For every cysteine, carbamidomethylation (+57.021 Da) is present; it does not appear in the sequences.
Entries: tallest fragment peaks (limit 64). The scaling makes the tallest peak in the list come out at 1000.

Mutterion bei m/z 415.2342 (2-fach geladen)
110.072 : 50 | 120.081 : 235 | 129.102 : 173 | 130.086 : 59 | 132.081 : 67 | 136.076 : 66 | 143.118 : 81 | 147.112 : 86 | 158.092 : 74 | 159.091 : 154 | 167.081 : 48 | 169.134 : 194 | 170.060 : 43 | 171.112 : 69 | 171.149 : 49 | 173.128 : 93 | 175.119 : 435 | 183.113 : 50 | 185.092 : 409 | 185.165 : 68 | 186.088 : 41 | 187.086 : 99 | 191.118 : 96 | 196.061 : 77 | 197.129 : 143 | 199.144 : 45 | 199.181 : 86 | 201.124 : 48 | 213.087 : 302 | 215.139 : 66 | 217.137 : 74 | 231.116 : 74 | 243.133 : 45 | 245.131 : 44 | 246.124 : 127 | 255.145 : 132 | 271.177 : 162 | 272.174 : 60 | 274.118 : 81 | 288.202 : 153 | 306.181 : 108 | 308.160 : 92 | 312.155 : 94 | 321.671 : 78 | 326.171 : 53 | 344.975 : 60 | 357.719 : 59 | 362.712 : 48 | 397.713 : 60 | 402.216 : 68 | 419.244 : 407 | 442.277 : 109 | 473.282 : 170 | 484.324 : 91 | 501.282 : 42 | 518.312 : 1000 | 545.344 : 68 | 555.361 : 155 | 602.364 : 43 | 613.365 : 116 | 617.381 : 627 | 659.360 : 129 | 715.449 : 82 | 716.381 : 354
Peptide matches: {"DPVVMLR": "high"}
Chemical formula: C36H64N10O10S
Error: +1.3 ppm
Neutral mass: 828.454 Da
Stretches of unproven order: none
What each peak is:
y1-NH3 158.092
PV-CO internal 169.134
VV-CO internal 171.149
y1 175.119
a2 185.092
PV internal 197.129
VV internal 199.144
b2 213.087
ML-CO internal 217.137
VM internal 231.116
ML internal 245.131
y2-NH3 271.177
y2 288.202
b3 312.155
y6++ 357.719
y3-NH3 402.216
y3 419.244
y4-NH3 501.282
y4 518.312
y5 617.381

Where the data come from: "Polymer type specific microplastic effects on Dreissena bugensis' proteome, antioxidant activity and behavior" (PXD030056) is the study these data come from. Species of origin: Dreissena rostriformis bugensis. Quagga mussels (Dreissena bugensis) were exposed for nine days to microplastic particles of polyamide, polyethylene terephthalate, polystyrene or polylactic acid, or to ground mussel shell as a natural particle control. Behaviour, antioxidant enzyme activity and the digestive gland proteome were compared between exposure groups. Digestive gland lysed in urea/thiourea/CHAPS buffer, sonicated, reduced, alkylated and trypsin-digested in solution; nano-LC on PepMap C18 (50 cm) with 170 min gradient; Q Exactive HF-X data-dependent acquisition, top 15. Sample details: material: digestive gland. Proteins were proteolysed with trypsin. Instrument for these spectra: Q Exactive HF-X.